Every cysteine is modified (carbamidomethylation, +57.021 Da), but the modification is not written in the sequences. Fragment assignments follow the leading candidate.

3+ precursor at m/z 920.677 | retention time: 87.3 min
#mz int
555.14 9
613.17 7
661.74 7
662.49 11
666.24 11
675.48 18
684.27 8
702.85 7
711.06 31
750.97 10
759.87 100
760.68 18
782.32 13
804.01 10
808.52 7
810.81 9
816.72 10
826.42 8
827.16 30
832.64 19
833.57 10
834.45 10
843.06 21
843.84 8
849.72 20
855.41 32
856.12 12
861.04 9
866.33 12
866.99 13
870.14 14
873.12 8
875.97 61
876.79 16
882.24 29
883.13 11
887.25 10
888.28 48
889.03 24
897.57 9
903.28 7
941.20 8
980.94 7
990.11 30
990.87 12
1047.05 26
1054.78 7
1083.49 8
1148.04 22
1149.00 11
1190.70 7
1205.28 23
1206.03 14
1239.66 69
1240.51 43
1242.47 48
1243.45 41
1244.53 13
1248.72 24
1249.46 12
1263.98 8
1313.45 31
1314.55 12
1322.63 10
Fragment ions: 782.32 (y7) | 1242.47 (y11) | 1313.45 (y12 +A) | 555.14 (b5) | 684.27 (b6 +E) | 855.41 (b8 +GN) | 759.87 (b13 2+) | 808.52 (b14 2+ +P) | 990.11 (b17 2+ +S(+79.97)PV) | 1047.05 (b18 2+ +N) | 1148.04 (b20 2+ +AM) | 1205.28 (b21 2+ +N) | 1248.72 (b22 2+ +S) | 666.24 (b6-H2O) | 675.48 (b12-H3PO4 2+) | 711.06 (b13-H3PO4 2+) | 843.06 (b15-H3PO4 2+) | 941.20 (b17-H3PO4 2+) | 980.94 (b17-H2O 2+) | 1239.66 (b22-H2O 2+) | 888.28 (prec-H3PO4 3+) | 1243.45 (y11 isotope) | 1314.55 (y12 isotope)
Sequence: EKEPAEGNES(+79.97)S(+79.97)EAPS(+79.97)PVNAMNSFV, 90%
Molecular formula: C105H165N28O51P3S
Monoisotopic mass: 2759.0112 Da
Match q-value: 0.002
Organism: Mus musculus

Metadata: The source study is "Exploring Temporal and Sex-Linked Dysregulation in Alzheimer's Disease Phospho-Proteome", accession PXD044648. Source organism: Mus musculus. The sample: material: hippocampus; time: 9 months of age; extract: TiO2-enriched phosphopeptides. Digest: trypsin. Fragment spectra were generated by CID and measured on LTQ Orbitrap Elite. Low-resolution MS/MS; allow 0.5 m/z on fragment masses.